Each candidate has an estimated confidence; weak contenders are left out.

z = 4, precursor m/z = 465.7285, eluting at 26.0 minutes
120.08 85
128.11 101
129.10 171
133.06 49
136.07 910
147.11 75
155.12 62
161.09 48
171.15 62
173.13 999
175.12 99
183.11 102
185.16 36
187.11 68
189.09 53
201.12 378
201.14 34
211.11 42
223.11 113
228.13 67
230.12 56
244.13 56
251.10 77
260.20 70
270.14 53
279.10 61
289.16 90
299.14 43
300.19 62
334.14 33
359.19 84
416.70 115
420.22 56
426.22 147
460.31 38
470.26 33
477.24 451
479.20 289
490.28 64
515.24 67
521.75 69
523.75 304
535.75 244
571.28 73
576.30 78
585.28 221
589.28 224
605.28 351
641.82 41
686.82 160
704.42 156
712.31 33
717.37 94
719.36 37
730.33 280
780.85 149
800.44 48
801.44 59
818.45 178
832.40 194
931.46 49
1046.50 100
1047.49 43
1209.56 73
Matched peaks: 175.12 is y1 | 289.16 is y2 | 426.22 is y3 | 589.28 is y4 | 717.37 is y5 | 359.19 is y5^2 | 832.40 is y6 | 416.70 is y6^2 | 931.46 is y7 | 1046.50 is y8 | 523.75 is y8^2 | 1209.56 is y9 | 605.28 is y9^2 | 686.82 is y10^2 | 730.33 is y11^2 | 780.85 is y12^2 | 201.12 is b2 | 300.19 is b3 | 183.11 is b2-18 | 470.26 is b5-18 | 173.13 is a2 | 161.09 is int. TS-28 | 189.09 is int. TS | 223.11 is int. SY-28 | 244.13 is int. DK | 251.10 is int. SY | 279.10 is int. YD | 136.07 is imm(Y)
Best match: TVVTSYYDVDKYHNR, very strong
PTMs: none
Theoretical neutral mass: 1858.8850 Da
Error: -0.0 ppm
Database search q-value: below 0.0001
From protein: Splicing factor U2AF 65 kDa subunit (uaf-1, P90978)
Residues: 480-494
Precursor neutral mass: 1858.885 Da

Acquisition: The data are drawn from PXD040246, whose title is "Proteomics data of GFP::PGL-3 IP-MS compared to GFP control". Species of origin: Caenorhabditis elegans. Experimental condition: material: embryos; treatment: heat stress (26 °C); extract: GFP-Trap immunoprecipitation. The proteins were cleaved with trypsin. Fragment spectra were generated by HCD and measured on Orbitrap Exploris 480.